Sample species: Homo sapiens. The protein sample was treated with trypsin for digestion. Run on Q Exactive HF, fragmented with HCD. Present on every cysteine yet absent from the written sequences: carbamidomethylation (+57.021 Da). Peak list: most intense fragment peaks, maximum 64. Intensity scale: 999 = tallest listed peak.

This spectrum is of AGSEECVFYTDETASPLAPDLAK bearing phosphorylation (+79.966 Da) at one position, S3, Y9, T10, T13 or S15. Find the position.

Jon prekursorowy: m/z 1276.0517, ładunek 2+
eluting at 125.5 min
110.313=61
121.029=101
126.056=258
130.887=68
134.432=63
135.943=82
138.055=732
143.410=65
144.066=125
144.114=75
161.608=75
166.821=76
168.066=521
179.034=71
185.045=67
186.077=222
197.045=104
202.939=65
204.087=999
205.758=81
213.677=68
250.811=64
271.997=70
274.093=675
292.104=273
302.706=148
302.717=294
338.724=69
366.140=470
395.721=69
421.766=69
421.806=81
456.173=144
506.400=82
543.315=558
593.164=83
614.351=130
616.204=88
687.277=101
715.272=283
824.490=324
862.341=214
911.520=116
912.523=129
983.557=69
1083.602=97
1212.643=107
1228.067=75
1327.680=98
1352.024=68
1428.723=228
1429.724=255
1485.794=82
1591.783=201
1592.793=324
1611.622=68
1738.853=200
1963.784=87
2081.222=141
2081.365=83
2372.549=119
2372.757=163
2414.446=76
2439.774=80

Localization to S3 is in line with y15+ at 1591.783 and y16+ at 1738.853; localization to Y9 is not. What is seen for y14+ at 1428.723, y15+ at 1591.783 and y16+ at 1738.853 fits S3 and does not fit T10. For y14+ at 1428.723, y15+ at 1591.783 and y16+ at 1738.853, S3 gives a match and placement on T13 gives none. The modified site is S3, giving AGS(ph)EECVFYTDETASPLAPDLAK.

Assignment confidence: near certain
Matched peaks: 543.315 [y5+], 614.351 [y6+], 824.490 [y8+], 911.520 [y9+], 1083.602 [y11+], 1212.643 [y12+], 1327.680 [y13+], 1428.723 [y14+], 1591.783 [y15+], 1738.853 [y16+], 456.173 [b5-H3PO4+], 616.204 [b6-H3PO4+], 715.272 [b7-H3PO4+], 862.341 [b8-H3PO4+], 912.523 [y9+ isotope], 1429.724 [y14+ isotope], 1592.793 [y15+ isotope]